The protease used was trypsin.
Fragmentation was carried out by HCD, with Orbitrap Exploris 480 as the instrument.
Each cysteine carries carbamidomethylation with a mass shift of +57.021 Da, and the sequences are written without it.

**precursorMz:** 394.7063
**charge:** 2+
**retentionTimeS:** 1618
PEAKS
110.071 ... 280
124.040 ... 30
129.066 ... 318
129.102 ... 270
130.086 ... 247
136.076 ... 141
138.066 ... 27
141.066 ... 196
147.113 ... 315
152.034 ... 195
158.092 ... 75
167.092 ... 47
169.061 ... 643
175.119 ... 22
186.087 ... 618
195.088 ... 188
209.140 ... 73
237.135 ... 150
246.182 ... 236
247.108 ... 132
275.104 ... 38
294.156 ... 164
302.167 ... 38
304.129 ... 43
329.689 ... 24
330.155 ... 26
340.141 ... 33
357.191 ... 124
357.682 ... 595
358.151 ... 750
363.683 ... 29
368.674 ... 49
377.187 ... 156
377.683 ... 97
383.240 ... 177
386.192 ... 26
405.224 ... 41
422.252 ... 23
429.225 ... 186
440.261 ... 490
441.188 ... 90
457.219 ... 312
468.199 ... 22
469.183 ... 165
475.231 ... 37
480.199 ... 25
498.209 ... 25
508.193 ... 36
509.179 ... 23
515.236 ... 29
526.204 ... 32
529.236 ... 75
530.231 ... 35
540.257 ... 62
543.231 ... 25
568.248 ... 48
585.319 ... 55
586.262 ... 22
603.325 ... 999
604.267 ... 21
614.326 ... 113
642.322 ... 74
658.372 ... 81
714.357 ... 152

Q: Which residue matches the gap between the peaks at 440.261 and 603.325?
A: Gap of 163.064 observed, consistent with residue mass 163.063 for tyrosine (Y).

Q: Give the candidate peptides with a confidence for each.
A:
  GQYGHVK, confident

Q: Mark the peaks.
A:
110.071 → imm H
129.102 → y1-H2O
130.086 → y1-NH3
136.076 → imm Y
147.113 → y1
158.092 → a2
167.092 → GH-CO internal
169.061 → b2-NH3
186.087 → b2
195.088 → GH internal
209.140 → HV-CO internal
237.135 → HV internal
246.182 → y2
294.156 → GHV internal
302.167 → y5++
357.682 → y6-NH3++
358.151 → YGH internal
383.240 → y3
386.192 → parent-NH3++
422.252 → y4-H2O
440.261 → y4
457.219 → YGHV internal
515.236 → a5
526.204 → b5-NH3
543.231 → b5
603.325 → y5
714.357 → y6-NH3

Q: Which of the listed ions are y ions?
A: y1, y2, y3, y4 and y5.

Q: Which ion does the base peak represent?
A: m/z 603.325 is assigned as y5, that is, the last 5 residues (YGHVK), charge 1+.

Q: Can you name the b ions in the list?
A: b2 and b5.